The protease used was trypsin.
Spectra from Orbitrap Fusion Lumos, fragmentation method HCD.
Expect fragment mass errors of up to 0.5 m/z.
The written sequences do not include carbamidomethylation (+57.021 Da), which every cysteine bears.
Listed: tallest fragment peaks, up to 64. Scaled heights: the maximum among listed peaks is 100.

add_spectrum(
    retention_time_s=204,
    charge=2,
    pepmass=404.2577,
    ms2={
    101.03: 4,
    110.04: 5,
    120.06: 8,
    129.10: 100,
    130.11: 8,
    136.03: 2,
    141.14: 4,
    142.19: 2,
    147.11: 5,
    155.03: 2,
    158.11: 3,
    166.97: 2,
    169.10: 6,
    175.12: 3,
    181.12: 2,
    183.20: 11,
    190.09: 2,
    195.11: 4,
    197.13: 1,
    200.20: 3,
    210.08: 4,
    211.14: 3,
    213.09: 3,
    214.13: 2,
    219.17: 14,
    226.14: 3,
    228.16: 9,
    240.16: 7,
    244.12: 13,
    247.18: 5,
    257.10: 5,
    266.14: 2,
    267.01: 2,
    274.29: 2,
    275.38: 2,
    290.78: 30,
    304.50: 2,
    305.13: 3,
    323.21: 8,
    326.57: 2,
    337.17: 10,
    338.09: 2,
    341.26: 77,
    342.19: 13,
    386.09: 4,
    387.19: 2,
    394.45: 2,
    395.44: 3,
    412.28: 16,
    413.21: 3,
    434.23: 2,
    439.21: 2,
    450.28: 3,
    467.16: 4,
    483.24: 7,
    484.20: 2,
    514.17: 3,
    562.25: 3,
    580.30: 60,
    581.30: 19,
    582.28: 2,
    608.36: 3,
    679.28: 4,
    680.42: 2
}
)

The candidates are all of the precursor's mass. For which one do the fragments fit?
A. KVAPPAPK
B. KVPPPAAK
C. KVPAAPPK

The answer is KVPAAPPK, option C. Count of matched b and y ions: 8 for A, 7 for B and 10 for C.

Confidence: almost certain, 99%
Assignments: 101.03: a(1), 129.10: y(1)-H2O, 147.11: y(1), 200.20: a(2), 210.08: b(2)-H2O, 226.14: y(2)-H2O, 228.16: b(2), 244.12: y(2), 290.78: y(6)²⁺, 323.21: y(3)-H2O, 341.26: y(3), 412.28: y(4), 413.21: y(4) isotope, 450.28: b(5)-NH3, 483.24: y(5), 484.20: y(5) isotope, 580.30: y(6), 581.30: y(6) isotope